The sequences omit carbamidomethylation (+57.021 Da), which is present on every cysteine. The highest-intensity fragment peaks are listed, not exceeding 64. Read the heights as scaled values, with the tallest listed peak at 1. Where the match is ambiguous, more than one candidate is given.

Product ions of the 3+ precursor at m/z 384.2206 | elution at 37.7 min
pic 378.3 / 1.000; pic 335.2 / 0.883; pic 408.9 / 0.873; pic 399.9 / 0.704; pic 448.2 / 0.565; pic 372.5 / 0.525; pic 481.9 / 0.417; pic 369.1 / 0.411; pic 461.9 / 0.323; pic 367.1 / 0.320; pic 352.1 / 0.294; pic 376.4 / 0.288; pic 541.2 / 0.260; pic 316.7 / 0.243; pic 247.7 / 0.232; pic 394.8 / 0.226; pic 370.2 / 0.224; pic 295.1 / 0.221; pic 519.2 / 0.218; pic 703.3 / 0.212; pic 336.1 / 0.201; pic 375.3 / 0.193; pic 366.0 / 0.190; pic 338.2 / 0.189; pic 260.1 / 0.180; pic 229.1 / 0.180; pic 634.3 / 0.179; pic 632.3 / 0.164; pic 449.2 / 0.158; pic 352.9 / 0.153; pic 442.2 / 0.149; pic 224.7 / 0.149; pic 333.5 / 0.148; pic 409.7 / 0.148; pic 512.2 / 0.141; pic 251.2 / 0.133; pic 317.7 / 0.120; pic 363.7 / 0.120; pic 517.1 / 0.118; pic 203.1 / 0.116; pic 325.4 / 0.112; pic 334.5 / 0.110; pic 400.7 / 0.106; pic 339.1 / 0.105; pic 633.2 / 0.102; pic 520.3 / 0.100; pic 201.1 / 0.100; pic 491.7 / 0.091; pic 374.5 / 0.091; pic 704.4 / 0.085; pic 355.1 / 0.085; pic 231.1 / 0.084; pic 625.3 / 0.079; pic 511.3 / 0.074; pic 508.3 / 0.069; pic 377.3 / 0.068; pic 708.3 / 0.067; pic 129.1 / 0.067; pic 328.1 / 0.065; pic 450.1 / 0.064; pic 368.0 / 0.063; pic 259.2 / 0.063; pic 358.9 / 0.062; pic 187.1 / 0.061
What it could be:
1) KQLFDALTSK, probability 99%
Error: +0.5 ppm | Cleavages seen: 5 of 9 | Measured neutral mass: 1149.640 Da
Peak identities: y3 +TSK at 335.2, y4 +L at 448.2, y5 +A at 519.2, y5++ at 260.1, y6 +D at 634.3, y9++ +QLF at 512.2, b4++ at 259.2, b5 +D at 632.3, b5++ at 316.7, b6 +A at 703.3, b7++ +L at 408.9, b7-H2O++ at 399.9, b6++ or b3-H2O at 352.1, prec-H2O+++ at 378.3, y4 13C at 449.2, y5 13C at 520.3, b6 13C at 704.4

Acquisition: Digestion protease: trypsin. Method used for fragmentation: CID. The fragment scans are low resolution (about ±0.5 m/z).